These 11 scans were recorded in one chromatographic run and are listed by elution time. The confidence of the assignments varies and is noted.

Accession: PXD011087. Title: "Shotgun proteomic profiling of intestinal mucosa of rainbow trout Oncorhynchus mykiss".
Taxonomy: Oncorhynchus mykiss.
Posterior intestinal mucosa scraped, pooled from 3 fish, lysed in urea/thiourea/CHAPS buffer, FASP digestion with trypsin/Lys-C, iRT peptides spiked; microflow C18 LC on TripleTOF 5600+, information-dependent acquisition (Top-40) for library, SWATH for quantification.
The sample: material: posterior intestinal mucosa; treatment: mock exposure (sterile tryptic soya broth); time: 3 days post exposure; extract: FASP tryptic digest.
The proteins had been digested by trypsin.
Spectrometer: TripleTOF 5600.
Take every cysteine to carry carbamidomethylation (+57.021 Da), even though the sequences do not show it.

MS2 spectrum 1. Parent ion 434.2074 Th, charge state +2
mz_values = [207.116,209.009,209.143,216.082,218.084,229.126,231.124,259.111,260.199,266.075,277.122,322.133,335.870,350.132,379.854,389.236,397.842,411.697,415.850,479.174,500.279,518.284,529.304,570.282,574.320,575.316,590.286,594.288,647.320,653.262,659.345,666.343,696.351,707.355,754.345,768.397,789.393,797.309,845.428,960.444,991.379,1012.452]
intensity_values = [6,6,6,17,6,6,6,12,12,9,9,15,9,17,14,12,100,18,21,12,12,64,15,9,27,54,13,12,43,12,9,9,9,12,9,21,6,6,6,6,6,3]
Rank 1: GYEEELK (65%)
Annotated peaks:
ion	m/z
b3+	350.132
y3+	389.236
b4+	479.174
y5+	647.320

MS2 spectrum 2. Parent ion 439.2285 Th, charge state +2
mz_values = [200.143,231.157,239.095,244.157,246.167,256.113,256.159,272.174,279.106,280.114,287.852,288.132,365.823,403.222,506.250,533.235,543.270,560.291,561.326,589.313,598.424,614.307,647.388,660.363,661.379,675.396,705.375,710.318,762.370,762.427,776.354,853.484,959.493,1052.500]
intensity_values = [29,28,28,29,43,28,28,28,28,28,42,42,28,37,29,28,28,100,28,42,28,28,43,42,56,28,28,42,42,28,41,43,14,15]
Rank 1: none found

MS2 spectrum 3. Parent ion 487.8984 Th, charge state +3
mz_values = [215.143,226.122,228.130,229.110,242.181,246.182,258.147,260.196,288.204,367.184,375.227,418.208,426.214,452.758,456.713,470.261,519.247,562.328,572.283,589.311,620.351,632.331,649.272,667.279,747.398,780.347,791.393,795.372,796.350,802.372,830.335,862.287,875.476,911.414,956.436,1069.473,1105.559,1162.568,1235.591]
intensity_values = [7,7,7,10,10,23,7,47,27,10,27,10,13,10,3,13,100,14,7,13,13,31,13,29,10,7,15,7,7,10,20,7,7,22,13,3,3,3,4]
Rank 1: ETHQNGYLTNER (85%)
Annotated peaks:
ion	m/z
y4+	519.247
y5+	632.331
b6+	667.279
b7+	830.335

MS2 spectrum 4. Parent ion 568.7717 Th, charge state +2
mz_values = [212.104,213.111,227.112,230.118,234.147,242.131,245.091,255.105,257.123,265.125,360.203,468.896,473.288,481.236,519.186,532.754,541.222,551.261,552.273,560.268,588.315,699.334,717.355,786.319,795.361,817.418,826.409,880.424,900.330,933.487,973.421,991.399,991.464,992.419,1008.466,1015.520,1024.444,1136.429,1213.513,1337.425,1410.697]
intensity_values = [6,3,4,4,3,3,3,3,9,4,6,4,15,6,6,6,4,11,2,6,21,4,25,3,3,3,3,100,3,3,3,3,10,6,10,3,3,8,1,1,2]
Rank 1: QQYAGPGSNSK (35%)
Annotated peaks:
ion	m/z
GPG internal	212.104
y2+	234.147
b2+	257.123
prec-NH3++	560.268
y8-H2O+	699.334
y8+	717.355
y9+	880.424
y10-NH3+	991.464
y10+	1008.466

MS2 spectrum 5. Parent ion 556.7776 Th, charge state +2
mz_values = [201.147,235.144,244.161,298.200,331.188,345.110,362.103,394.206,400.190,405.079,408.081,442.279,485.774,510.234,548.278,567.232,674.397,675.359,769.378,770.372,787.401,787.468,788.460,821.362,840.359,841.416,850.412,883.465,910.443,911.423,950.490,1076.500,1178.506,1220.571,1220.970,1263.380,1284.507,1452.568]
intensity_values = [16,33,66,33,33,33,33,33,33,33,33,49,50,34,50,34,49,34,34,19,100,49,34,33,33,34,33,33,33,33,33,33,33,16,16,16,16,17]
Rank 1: no peptide assigned

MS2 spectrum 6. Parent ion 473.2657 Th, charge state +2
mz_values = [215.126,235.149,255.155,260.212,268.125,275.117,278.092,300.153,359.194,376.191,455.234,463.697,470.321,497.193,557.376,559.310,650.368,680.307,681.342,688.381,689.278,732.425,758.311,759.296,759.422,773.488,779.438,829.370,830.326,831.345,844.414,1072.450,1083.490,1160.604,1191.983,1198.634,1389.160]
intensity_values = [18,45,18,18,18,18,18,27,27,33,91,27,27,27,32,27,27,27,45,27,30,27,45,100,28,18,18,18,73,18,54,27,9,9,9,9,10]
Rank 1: no reliable match

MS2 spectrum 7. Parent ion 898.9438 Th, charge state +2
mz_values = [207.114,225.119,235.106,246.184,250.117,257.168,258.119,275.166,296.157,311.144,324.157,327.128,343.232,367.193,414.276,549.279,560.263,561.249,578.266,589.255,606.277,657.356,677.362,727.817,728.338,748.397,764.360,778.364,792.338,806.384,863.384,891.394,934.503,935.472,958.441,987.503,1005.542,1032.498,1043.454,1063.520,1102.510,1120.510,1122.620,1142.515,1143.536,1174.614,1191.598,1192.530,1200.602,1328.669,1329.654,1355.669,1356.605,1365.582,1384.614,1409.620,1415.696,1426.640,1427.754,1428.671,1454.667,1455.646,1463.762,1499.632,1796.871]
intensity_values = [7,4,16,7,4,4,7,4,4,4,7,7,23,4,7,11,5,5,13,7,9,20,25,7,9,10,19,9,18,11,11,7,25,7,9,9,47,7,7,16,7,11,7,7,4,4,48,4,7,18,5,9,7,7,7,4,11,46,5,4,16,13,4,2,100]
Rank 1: unassigned

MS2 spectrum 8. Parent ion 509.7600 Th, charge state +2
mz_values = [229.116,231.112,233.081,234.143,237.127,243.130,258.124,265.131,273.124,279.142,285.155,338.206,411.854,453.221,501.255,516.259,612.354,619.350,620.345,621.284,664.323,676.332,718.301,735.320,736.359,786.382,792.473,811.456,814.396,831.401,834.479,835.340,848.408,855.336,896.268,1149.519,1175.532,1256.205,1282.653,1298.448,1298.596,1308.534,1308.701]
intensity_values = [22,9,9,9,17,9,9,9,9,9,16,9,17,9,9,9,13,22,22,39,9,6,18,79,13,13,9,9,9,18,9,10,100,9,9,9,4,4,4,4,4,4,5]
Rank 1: no reliable match

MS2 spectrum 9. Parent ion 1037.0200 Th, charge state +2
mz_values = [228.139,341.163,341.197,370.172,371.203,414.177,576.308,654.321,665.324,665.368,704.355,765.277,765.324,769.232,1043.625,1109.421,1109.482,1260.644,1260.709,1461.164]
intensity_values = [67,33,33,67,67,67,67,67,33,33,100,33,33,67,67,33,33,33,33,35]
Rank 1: no confident match

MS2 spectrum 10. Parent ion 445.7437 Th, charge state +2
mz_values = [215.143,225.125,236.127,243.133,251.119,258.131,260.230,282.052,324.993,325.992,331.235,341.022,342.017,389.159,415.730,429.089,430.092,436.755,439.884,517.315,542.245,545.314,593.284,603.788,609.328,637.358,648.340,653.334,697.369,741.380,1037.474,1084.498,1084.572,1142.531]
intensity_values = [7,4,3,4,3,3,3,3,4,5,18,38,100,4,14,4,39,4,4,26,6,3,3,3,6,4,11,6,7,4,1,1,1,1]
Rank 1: ELMWALK (45%)
Annotated peaks:
ion	m/z
a2+	215.143
b2-H2O+	225.125
b2+	243.133
y3+	331.235
y4+	517.315
b4-H2O+	542.245

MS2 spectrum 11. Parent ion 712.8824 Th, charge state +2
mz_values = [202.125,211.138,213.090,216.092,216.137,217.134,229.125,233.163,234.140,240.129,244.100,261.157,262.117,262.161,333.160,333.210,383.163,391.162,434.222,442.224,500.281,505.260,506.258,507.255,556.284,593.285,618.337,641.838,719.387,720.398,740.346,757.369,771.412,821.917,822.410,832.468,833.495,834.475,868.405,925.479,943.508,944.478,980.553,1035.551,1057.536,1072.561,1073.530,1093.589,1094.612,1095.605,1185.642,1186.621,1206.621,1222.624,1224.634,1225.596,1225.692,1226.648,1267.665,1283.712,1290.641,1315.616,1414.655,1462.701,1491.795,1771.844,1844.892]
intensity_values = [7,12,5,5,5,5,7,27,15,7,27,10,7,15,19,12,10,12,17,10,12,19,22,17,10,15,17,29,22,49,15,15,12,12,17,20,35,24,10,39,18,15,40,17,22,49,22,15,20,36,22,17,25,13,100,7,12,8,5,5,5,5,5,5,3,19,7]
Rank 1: AAPLFGQMYIVSK (85%)
Annotated peaks:
ion	m/z
y2-H2O+	216.137
y2+	234.140
b3+	240.129
y3+	333.210
b5+	500.281
y11++	641.838
y8+	925.479
y9+	1072.561
y10+	1185.642